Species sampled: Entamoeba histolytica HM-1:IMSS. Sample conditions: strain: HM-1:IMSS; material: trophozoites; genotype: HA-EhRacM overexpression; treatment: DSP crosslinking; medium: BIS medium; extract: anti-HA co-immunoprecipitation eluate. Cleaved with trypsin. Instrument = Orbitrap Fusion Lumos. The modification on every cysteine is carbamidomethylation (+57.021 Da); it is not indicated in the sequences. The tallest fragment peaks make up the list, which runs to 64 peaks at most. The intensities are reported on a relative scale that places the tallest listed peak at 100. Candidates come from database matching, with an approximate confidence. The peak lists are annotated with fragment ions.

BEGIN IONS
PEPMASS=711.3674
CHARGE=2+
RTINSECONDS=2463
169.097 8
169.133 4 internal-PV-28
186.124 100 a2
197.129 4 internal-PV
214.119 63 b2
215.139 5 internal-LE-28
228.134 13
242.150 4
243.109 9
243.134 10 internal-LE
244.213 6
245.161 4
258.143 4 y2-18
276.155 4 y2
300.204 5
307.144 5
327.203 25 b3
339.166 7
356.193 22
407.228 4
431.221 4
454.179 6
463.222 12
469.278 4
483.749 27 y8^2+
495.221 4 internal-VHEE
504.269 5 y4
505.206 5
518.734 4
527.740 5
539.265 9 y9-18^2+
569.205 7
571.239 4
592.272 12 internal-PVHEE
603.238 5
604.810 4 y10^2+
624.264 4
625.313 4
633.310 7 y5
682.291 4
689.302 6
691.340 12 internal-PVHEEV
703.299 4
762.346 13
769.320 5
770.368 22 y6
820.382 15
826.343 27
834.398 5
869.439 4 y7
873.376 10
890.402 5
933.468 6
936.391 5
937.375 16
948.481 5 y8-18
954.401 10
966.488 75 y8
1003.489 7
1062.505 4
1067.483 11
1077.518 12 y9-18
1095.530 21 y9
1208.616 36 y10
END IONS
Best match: NVLEPVHEEVEK
ID confidence: almost certain, 99%
PTMs: none
Molecular formula: C62H100N16O22
Calculated mass: 1420.7198 Da
Intensity explained: 61%
Bonds covered: 8 of 11
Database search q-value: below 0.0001
Protein match: Pyruvate, phosphate dikinase (PPDK, P37213)
Location: 726-737
Protein's organism: Entamoeba histolytica
Probable second peptide in the scan: LNQLQGSIDM[+15.9949]CK, charge 2, m/z 711.84; its peaks: 228.134 [b2]; 307.144 [y2]; 356.193 [b3]; 454.179 [y3]; 469.278 [b4]; 569.205 [y4]; 682.291 [y5]; 769.320 [y6]; 826.343 [y7]; 954.401 [y8]; 1067.483 [y9]